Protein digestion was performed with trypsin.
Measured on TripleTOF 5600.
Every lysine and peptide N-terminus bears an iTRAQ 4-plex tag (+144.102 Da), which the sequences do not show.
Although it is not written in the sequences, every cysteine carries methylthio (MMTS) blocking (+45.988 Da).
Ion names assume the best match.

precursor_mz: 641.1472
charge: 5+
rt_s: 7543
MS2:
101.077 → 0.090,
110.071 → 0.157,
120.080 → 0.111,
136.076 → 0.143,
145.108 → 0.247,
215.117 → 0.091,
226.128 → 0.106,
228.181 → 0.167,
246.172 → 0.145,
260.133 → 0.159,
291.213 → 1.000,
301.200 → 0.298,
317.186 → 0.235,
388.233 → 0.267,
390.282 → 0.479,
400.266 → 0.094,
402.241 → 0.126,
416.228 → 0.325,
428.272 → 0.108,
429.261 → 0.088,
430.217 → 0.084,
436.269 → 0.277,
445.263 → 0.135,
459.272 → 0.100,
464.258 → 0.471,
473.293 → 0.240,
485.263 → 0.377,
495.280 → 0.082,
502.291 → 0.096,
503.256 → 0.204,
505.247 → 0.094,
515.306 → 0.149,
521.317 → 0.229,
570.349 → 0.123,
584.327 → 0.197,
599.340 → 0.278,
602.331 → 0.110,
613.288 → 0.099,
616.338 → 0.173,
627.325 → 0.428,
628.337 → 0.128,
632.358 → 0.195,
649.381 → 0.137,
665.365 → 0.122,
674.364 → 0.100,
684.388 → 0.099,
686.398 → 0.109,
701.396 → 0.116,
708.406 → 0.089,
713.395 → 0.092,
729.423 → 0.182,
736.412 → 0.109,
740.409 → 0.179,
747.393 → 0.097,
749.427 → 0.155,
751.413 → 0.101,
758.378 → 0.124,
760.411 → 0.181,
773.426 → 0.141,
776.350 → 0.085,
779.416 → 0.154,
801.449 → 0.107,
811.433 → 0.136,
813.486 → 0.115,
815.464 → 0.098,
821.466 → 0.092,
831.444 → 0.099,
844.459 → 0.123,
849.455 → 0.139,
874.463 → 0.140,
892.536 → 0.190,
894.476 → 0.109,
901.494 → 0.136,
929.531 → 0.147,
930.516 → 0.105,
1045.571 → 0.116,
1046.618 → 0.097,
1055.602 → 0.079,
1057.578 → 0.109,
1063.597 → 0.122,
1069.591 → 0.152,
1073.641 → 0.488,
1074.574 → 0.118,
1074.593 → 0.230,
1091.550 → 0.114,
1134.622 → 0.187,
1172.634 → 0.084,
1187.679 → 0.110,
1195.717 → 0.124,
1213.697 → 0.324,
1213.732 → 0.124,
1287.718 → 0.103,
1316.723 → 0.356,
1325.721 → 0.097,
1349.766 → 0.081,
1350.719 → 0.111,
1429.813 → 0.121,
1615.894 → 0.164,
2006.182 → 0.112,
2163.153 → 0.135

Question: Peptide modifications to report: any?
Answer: Yes, oxidation on M18.

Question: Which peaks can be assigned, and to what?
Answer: y1 291.213, y2 390.282, y3 521.317, y4 649.381, b1 260.133, b3 416.228, b4 503.256, b5 602.331, b7^2+ 473.293, b8 1074.593, b9 1187.679, b10 1316.723, b11 1429.813, b13 1615.894, b21^3+ 894.476, y4-NH3 632.358, y6-NH3 760.411, b5-H2O 584.327, b8-NH3 1057.578, a3 388.233, F immonium 120.080, intact tag 145.108

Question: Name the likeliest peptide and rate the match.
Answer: DGVSVAKEIELADKFENM(ox)GAQMVK
Est. probability: 95%

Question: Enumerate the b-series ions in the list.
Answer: b1, b3, b4, b5, b7, b8, b9, b10, b11, b13 and b21.

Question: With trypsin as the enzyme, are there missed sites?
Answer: After K7 and K14; 2 in total.

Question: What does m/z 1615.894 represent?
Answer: That's b13 at m/z 1615.894, in other words the first 13 residues (DGVSVAKEIELAD), charge 1+.

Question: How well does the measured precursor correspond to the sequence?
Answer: Error in ppm: +2.7 (calculated m/z 641.1454).